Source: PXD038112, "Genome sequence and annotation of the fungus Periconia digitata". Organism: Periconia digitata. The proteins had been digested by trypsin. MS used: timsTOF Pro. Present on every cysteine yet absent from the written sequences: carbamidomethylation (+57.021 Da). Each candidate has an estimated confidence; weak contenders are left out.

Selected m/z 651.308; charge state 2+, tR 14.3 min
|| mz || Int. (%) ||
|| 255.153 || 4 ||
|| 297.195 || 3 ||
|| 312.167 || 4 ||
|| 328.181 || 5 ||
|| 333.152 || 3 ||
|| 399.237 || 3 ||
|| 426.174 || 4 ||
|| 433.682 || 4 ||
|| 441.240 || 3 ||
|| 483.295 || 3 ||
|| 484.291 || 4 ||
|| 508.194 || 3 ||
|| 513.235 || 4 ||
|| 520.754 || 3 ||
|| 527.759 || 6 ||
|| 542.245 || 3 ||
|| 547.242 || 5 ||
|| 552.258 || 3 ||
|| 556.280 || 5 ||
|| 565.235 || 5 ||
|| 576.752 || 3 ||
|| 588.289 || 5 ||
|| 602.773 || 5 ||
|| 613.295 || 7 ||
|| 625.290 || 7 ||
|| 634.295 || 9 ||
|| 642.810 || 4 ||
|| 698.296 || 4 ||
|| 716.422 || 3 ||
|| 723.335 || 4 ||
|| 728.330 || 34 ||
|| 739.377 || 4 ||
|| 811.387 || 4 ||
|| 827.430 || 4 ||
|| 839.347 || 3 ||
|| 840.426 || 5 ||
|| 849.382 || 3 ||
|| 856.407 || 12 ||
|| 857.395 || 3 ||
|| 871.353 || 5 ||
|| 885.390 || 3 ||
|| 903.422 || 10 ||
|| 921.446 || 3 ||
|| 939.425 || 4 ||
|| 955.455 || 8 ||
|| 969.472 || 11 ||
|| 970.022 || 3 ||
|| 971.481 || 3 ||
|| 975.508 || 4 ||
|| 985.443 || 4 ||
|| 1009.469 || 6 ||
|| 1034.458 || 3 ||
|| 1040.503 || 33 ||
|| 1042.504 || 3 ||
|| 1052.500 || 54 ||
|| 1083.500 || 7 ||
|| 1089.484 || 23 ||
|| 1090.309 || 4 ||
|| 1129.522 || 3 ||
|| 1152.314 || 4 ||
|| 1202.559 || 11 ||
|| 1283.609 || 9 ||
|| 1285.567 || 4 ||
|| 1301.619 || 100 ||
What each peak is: b3 = 333.152, y9^2+ = 520.754, b5-H2O = 556.280, y5 = 613.295, parent-NH3^2+ = 642.810, y6 = 728.330, y7-NH3 = 839.347, y7 = 856.407, y8 = 969.472, y9 = 1040.503, parent = 1301.619
Plausible peptides: {"NFALQDEATHR": "99%"}
Theoretical neutral mass: 1300.6160 Da
Intensity explained: 41%
Bonds covered: 5 of 10
Source protein: Nudix hydrolase domain-containing protein (PDIGIT_LOCUS10380, A0A9W4UJT2)
Protein's organism: Periconia digitata
Neutral mass: 1300.601 Da